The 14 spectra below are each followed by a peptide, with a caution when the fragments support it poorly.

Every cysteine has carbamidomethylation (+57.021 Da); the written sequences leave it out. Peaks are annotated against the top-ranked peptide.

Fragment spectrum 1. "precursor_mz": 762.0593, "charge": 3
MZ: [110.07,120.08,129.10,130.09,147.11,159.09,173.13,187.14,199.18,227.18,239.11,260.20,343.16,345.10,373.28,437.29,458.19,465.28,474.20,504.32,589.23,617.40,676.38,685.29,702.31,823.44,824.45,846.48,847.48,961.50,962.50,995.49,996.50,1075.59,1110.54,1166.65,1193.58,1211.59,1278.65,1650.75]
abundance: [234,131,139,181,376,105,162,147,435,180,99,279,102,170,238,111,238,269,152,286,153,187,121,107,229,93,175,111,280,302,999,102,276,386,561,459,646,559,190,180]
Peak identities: -
Assignment: not identified

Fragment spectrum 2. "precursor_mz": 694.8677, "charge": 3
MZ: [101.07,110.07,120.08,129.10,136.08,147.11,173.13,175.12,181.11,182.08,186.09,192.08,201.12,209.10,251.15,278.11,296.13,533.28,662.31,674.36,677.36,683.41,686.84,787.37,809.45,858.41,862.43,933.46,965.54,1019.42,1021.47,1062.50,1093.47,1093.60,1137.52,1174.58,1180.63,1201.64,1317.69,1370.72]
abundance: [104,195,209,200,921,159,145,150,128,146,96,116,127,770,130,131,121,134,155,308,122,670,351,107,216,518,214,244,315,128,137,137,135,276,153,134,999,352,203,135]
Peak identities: -
Assignment: none found

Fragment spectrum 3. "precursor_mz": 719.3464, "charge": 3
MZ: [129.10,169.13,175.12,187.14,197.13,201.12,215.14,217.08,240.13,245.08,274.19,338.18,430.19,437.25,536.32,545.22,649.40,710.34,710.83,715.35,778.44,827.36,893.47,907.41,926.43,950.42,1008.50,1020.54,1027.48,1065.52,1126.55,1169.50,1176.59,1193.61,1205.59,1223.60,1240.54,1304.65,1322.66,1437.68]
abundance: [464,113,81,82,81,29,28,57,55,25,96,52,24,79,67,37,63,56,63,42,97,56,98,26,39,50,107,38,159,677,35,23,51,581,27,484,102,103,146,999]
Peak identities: -
Assignment: unassigned

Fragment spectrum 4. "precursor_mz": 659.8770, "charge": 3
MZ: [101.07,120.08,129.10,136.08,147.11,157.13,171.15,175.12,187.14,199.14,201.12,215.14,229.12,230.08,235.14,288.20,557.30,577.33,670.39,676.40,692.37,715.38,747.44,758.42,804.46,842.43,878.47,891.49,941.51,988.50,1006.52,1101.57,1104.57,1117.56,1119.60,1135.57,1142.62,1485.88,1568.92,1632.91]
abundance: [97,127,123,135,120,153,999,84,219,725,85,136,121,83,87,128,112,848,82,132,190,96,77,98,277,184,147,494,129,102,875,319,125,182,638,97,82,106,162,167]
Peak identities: -
Assignment: no reliable match

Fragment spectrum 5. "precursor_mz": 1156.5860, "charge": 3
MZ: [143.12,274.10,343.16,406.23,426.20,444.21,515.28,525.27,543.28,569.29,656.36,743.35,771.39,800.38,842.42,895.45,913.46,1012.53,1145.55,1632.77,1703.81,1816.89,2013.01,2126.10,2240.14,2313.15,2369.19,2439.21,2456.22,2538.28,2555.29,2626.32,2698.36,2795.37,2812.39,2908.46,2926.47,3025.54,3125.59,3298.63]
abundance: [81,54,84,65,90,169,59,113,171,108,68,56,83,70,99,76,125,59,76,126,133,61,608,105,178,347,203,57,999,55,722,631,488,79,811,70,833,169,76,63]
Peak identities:
- 406.23: y(4)
- 569.29: y(5)
- 1145.55: y(10)
- 1632.77: y(14)
- 1703.81: y(15)
- 1816.89: y(16)
- 2013.01: y(18)
- 2126.10: y(19)
- 2240.14: y(20)
- 2369.19: y(21)
- 2456.22: y(22)
- 2555.29: y(23)
- 2626.32: y(24)
- 2812.39: y(26)
- 3125.59: y(29)
- 343.16: b(4)
- 444.21: b(5)
- 543.28: b(6)
- 656.36: b(7)
- 771.39: b(8)
- 842.42: b(9)
- 913.46: b(10)
- 1012.53: b(11)
- 2439.21: y(22)-NH3
- 2538.28: y(23)-NH3
- 2795.37: y(26)-NH3
- 2908.46: y(27)-NH3
- 426.20: b(5)-H2O
- 525.27: b(6)-H2O
- 895.45: b(10)-H2O
- 143.12: a(2)
- 515.28: a(6)
- 274.10: int. GDT
Assignment: AVGDTVLDAAVSENLPVLATEEKYNEAVYSTAK, very strong
Molecular formula: C152H243N37O55 | Explained intensity: 76% | Stretches of unproven order: A1-D4, P16-V17, T20-K23, Y24-V28, S30-K33

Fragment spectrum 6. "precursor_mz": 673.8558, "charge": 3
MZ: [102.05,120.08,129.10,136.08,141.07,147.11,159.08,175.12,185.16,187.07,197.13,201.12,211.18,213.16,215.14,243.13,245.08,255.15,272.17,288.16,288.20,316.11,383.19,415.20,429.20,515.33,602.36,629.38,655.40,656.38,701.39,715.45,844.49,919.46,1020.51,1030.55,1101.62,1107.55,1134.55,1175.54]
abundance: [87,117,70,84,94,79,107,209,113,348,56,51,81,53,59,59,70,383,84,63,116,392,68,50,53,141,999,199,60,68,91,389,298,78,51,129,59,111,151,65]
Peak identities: -
Assignment: no reliable match

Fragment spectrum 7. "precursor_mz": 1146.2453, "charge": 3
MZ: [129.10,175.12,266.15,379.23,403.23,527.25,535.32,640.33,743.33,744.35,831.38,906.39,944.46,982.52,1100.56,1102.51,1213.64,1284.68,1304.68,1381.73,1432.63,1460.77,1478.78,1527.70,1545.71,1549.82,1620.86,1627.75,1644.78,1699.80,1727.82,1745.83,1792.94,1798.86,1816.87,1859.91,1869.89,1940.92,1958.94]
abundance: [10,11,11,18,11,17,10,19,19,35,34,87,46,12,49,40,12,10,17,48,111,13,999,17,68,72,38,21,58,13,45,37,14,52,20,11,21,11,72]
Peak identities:
- 175.12: y(1)
- 403.23: y(3)
- 744.35: y(6)
- 831.38: y(7)
- 944.46: y(8)
- 1100.56: y(10)
- 1213.64: y(11)
- 1284.68: y(12)
- 1381.73: y(13)
- 1478.78: y(14)
- 1549.82: y(15)
- 1620.86: y(16)
- 1792.94: y(18)
- 743.33: b(8)
- 906.39: b(9)
- 1102.51: b(11)
- 1432.63: b(14)
- 1545.71: b(15)
- 1644.78: b(16)
- 1745.83: b(17)
- 1816.87: b(18)
- 1958.94: b(20)
- 1460.77: y(14)-H2O
- 1527.70: b(15)-H2O
- 1627.75: b(16)-NH3
- 1727.82: b(17)-H2O
- 1798.86: b(18)-H2O
- 1869.89: b(19)-H2O
- 1940.92: b(20)-H2O
- 266.15: int. APP
- 379.23: int. PPAL
- 527.25: int. PVSNE
- 535.32: int. PPALGV
- 640.33: int. PVSNEL
Assignment: KADENGGAYPVSNELVTAAAPPALGVLSPEDIDR, very strong
Molecular formula: C149H238N40O53 | Explained intensity: 97% | Stretches of unproven order: K1-A8, P10-V11, S12-E14, G25-V26, P29-D31, I32-D33

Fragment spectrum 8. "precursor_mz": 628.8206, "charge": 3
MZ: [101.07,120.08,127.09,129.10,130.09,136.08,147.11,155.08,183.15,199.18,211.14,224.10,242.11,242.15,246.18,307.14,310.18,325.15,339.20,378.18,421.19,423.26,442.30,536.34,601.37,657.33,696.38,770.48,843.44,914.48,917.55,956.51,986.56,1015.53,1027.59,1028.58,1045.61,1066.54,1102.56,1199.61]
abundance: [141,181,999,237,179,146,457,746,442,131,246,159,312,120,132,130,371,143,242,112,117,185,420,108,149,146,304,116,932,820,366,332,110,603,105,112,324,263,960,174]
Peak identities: -
Assignment: no reliable match

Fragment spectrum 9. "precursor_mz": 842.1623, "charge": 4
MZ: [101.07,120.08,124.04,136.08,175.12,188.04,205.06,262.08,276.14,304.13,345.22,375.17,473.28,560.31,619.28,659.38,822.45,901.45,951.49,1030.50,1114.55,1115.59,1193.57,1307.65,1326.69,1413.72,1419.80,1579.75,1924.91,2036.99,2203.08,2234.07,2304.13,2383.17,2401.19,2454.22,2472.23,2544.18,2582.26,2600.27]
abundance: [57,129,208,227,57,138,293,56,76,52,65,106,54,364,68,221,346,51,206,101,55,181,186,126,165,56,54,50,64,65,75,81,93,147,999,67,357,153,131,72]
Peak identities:
- 175.12: y(1)
- 345.22: y(3)
- 473.28: y(4)
- 560.31: y(5)
- 659.38: y(6)
- 822.45: y(7)
- 951.49: y(8)
- 1114.55: y(9)
- 2203.08: y(20)
- 2304.13: y(21)
- 2401.19: y(22)
- 2472.23: y(23)
- 2600.27: y(24)
- 205.06: b(2)
- 304.13: b(3)
- 619.28: b(6)
- 2036.99: b(20)
- 2544.18: b(24)
- 2383.17: y(22)-H2O
- 2454.22: y(23)-H2O
- 2582.26: y(24)-H2O
- 901.45: b(9)-CH4SO
- 2234.07: b(22)-H2O
- 276.14: a(3)
- 101.07: imm. Q
- 120.08: imm. F
- 136.08: imm. Y
Assignment: GM[+15.9949]VDSLFQAPTGTGTHHAVLQSYEYVSQGLR, very strong
Molecular formula: C147H225N41O48S | Explained intensity: 75% | Stretches of unproven order: G1-M2, D4-L6, G12-L20, Q21-S22, G29-L30

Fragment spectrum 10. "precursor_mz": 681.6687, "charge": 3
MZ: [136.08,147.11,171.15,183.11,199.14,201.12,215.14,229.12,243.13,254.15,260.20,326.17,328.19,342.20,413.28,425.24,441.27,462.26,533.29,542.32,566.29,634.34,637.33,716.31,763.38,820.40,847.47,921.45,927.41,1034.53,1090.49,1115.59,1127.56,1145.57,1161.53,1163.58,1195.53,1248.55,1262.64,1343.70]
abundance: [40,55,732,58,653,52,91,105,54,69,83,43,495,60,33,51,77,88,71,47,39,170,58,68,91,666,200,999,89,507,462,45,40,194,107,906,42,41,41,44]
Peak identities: -
Assignment: no confident match

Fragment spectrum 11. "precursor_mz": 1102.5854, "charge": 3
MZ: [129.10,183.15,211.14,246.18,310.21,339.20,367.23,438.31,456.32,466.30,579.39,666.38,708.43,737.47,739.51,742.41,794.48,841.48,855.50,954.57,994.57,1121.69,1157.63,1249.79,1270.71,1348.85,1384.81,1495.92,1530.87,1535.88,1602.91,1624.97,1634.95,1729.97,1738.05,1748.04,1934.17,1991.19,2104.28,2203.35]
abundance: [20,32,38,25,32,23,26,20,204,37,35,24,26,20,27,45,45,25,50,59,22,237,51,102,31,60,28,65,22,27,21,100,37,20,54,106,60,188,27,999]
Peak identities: -
Assignment: not identified

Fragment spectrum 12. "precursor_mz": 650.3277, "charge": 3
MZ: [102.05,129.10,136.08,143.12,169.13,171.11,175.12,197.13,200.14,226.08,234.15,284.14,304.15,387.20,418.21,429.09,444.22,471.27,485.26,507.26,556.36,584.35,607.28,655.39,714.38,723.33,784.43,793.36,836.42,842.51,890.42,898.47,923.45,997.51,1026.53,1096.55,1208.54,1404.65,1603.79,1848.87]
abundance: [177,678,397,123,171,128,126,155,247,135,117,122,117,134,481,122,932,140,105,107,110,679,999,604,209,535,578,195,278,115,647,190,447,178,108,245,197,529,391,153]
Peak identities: -
Assignment: unassigned

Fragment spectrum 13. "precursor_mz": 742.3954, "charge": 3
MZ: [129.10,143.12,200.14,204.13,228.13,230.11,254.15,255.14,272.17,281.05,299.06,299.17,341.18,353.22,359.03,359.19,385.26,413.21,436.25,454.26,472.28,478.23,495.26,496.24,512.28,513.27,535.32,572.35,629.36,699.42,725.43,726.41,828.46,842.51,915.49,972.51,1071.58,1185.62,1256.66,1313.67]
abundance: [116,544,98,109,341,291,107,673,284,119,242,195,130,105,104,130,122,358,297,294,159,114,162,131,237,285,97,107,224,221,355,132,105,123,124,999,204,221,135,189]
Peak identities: -
Assignment: no peptide assigned

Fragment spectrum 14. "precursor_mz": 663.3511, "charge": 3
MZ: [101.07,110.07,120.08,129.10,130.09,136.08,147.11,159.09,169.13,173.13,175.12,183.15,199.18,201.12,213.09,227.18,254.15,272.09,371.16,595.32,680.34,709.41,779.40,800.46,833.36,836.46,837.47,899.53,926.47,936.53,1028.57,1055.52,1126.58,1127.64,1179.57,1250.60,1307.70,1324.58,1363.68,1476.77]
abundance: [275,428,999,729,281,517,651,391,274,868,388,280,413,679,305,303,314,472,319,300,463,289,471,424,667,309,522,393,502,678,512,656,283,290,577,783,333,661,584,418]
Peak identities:
- 147.11: y(1)
- 1126.58: b(10)
- 129.10: y(1)-H2O
- 130.09: y(1)-NH3
- 101.07: imm. Q
- 110.07: imm. H
- 136.08: imm. Y
Assignment: VYLELQAHATARMGNSVK, weak

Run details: Origin (species): Nicotiana benthamiana. Digestion protease: trypsin. Multiply charged fragments may be listed at their singly charged m/z, since the data were charge-deconvoluted.